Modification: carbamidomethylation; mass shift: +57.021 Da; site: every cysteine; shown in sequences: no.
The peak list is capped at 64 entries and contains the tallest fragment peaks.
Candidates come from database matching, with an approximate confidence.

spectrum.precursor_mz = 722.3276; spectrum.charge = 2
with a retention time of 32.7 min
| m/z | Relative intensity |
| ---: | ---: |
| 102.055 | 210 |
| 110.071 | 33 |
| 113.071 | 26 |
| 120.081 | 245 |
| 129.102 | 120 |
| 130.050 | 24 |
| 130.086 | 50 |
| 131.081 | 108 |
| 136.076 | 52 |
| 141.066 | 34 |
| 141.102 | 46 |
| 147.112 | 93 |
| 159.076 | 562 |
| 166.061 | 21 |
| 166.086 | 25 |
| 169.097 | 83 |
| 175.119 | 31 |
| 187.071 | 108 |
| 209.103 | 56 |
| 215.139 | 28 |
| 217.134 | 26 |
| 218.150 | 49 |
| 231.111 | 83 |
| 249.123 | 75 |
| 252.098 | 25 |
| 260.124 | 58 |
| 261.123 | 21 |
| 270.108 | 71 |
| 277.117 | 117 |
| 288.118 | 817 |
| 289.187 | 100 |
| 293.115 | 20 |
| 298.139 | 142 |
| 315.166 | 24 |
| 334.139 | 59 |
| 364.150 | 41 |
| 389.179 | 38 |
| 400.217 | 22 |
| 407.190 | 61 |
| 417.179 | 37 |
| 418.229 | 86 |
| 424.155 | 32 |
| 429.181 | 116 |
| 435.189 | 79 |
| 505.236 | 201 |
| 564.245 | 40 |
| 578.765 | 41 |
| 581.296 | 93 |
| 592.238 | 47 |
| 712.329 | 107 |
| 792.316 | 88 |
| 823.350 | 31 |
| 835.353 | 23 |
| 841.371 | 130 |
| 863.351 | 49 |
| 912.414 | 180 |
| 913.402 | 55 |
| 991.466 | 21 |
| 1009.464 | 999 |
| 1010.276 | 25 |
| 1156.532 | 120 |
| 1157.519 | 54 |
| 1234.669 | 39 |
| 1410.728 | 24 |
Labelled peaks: y1 147.112; y2 218.150; y3 289.187; y4 418.229; y5 581.296; y6 712.329; y7 841.371; y8 912.414; y9 1009.464; y9^2+ 505.236; y10 1156.532; y10^2+ 578.765; b2 159.076; b3 288.118; b4 435.189; b8 863.351; y1-H2O 129.102; y1-NH3 130.086; y4-H2O 400.217; y9-H2O 991.466; b2-H2O 141.066; b3-H2O 270.108; b4-H2O 417.179; a2 131.081; a3 260.124; a4 407.190; internal PA-CO 141.102; internal PA 169.097; internal GE 187.071; internal EF-CO 249.123; internal EF 277.117; internal YE 293.115; internal PAE 298.139; internal GEF 334.139; internal YEA 364.150; internal EMY 424.155; internal PAEM 429.181; imm E 102.055; imm F 120.081; imm Y 136.076
Possible peptides:
#1 TGEFPAEMYEAAK 0.99
Modifications: none
Elemental formula: C64H94N14O22S
Calculated monoisotopic mass: 1442.6388 Da
Error: +1.3 ppm
Intensity explained: 86%
Backbone bonds with an ion: 11 of 12
Protein: Acyl-CoA dehydrogenase, C-terminal domain protein (HMP0721_1528, E6MHP3)
Protein positions: 34-46
Observed mass: 1442.641 Da
Stretches of unproven order: T1-G2

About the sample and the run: Species in the dataset: Anaerostipes caccae and Pseudoramibacter alactolyticus. Sample details: material: cells; time: mid-exponential phase. The proteins had been digested by trypsin. The instrument in this experiment was Q Exactive; ions were fragmented by HCD.